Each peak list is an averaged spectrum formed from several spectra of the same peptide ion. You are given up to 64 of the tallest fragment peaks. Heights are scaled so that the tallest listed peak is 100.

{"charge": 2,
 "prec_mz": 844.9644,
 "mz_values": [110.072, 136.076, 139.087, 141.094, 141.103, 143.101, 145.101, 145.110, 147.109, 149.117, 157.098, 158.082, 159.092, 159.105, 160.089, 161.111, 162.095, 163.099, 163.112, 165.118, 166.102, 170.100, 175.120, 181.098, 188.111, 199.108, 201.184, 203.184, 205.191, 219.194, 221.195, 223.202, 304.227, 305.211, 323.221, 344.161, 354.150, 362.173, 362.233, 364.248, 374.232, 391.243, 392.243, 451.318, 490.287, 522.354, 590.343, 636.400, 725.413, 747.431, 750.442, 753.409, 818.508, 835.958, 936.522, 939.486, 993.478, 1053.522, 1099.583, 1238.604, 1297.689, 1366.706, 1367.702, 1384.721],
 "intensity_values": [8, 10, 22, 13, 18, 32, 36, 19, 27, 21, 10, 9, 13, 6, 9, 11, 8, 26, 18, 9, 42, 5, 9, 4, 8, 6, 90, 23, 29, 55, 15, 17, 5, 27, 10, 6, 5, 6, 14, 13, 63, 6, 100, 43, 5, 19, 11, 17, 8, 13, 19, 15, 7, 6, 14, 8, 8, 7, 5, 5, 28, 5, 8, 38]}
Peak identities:
m/z 451.318: y1
m/z 522.354: y2
m/z 636.400: y3
m/z 750.442: y4
m/z 936.522: y5
m/z 1099.583: y6
m/z 1297.689: y8
m/z 392.243: b1
m/z 590.343: b3
m/z 753.409: b4
m/z 939.486: b5
m/z 1053.522: b6
m/z 1238.604: b8
m/z 364.248: a1
m/z 725.413: a4
m/z 835.958: precursor-H2O(2+)
m/z 344.161: internal-PTY-H2O
m/z 362.173: internal-PTY
m/z 136.076: Imm-Y
m/z 159.092: Imm-W
m/z 305.211: cleaved tag
First choice: (itraq8)-SPTYWNNAK(itraq8)
ID confidence: near certain
Runners-up: none in contention
Chemical formula: C63[13C]14H117N19[15N]2O21; Monoisotopic mass: 1687.9143 Da; Backbone bonds with an ion: 7 of 8; Taxon: Escherichia coli

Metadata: Sample from Escherichia coli. Fragmentation: HCD.